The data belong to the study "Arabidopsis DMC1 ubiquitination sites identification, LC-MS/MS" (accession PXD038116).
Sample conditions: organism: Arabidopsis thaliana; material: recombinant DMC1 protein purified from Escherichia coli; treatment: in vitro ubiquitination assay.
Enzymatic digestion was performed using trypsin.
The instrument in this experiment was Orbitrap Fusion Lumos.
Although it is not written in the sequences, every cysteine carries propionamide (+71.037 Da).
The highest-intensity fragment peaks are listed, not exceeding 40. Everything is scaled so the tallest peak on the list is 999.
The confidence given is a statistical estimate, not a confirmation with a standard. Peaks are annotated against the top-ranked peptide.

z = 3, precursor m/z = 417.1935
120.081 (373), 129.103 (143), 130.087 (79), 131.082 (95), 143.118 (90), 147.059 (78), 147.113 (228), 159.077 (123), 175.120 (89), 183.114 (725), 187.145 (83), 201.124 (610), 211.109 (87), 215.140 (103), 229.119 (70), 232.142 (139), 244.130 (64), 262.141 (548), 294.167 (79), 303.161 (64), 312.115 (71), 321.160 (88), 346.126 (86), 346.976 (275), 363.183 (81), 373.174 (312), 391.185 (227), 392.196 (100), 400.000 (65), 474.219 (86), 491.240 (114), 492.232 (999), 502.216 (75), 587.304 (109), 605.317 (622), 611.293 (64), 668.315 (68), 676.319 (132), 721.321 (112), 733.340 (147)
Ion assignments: y1 +K = 147.113, y2 +C = 321.160, y3 +A = 392.196, b5 = 721.321, y1-H2O = 129.103, y1-NH3 = 130.087, imm(F) = 120.081
Plausible peptides: {"FCHVYHACK": "90%"}
Modified residues: only the fixed ones; Chemical formula: C56H80N16O13S2; Bonds covered: 4 of 8; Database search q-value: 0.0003; Measured neutral mass: 1248.559 Da